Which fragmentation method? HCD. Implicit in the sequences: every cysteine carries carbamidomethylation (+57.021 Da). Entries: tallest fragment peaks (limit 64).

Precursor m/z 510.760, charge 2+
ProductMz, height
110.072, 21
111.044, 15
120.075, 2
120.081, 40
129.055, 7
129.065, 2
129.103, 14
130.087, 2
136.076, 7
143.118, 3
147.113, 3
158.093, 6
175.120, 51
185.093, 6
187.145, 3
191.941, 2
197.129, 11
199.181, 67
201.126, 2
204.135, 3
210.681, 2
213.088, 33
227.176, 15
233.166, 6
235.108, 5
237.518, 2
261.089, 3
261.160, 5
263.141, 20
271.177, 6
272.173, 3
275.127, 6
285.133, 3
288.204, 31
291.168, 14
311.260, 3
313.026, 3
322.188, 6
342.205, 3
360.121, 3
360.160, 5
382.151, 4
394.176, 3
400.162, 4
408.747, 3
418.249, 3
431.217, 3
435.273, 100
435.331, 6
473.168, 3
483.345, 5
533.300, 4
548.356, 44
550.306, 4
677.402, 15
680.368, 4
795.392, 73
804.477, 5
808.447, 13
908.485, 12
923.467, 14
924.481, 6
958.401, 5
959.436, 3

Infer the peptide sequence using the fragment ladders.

The precursor at m/z 510.760, charge 2+, has a neutral mass of 1019.505 Da.

With water plus a proton (19.018) as the starting point, the y ladder from the C-terminus reads:
y1 175.120: +156.102 = R
y2 288.204: +113.084 = L/I
y3 435.273: +147.069 = F
y4 548.356: +113.083 = L/I
y5 677.402: +129.046 = E
y6 808.447: +131.045 = M
y7 923.467: +115.020 = D
From: last y ion; to: whole peptide (MH+); difference: 97.05 = P

b series read N-terminus first; origin at a proton (1.007):
b2 213.088: +212.081 = a mass that would fit D + P
b4 473.168: +260.080 = a mass that would fit E + M

Matched to PDMEIFLR, 1019.511 Da calc. The steps do not tell L from I, so the letters chosen there are not shown by the ladders.

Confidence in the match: fairly high
Explained peaks: 435.27 y3, 175.12 y1, 548.36 y4, 120.08 immonium F, 213.09 b2, 288.20 y2, 677.40 y5, 923.47 y7, 808.45 y6, 158.09 y1-NH3, 233.17 internal IF-CO, 271.18 y2-NH3, 185.09 a2, 261.16 internal IF, 418.25 y3-NH3, 473.17 b4, 261.09 internal ME